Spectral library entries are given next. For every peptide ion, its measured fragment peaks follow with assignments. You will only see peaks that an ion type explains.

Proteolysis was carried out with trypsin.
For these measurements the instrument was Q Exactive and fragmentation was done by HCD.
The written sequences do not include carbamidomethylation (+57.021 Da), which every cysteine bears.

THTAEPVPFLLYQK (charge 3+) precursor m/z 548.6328
120.081  35 [F immonium], 129.102  23 [y1-H2O], 130.086  10 [y1-NH3]
136.076  29 [Y immonium], 147.113  17 [y1], 199.180  5 [internal LL-CO]
217.133  41 [internal PF-CO], 227.102  13 [internal EP], 227.175  5 [internal LL]
239.114  52 [b2], 245.128  44 [internal PF], 257.160  9 [y2-H2O]
258.144  16 [y2-NH3], 261.159  6 [internal FL], 275.171  12 [y2]
292.128  12 [internal YQ], 319.150  16 [b6^2], 322.151  8 [b3-H2O]
340.161  24 [b3], 358.212  37 [internal PFL], 374.243  5 [internal FLL]
393.187  10 [b4-H2O], 411.198  15 [b4], 438.234  28 [y3]
439.192  5 [internal HTAE], 454.765  29 [y7^2], 471.296  13 [internal PFLL]
512.247  9 [a5], 522.231  27 [b5-H2O], 540.241  100 [b5]
551.319  17 [y4], 619.282  5 [b6-H2O], 634.360  9 [internal PFLLY]
637.293  14 [b6], 664.401  26 [y5], 718.350  6 [b7-H2O]
736.362  16 [b7], 811.470  23 [y6], 908.523  44 [y7]
Est. probability: 0.99

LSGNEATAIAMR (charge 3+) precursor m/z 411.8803
86.097  100 [L/I immonium], 87.056  8 [N immonium], 102.055  7 [E immonium]
104.053  4 [M immonium], 112.087  3 [R-NH3 immonium], 145.061  3 [internal SG]
145.097  9 [internal AT-CO], 157.133  11 [internal AI-CO], 158.092  7 [y1-NH3]
172.071  6 [internal GN], 173.092  6 [internal AT], 173.128  10 [a2]
175.090  4 [internal AM-CO], 175.119  43 [y1], 185.128  7 [internal AI]
201.123  11 [b2], 203.084  3 [internal AM], 244.092  5 [internal NE]
259.103  6 [internal SGN], 289.133  5 [y2-NH3], 301.113  5 [internal GNE]
306.159  9 [y2], 360.169  5 [y3-NH3], 372.188  3 [b4]
377.196  47 [y3], 388.146  4 [internal SGNE], 484.201  3 [b5-NH3]
490.280  30 [y4], 501.230  9 [b5], 561.317  21 [y5]
662.364  17 [y6], 715.390  8 [y7-H2O], 844.431  3 [y8-H2O]
Est. probability: 0.99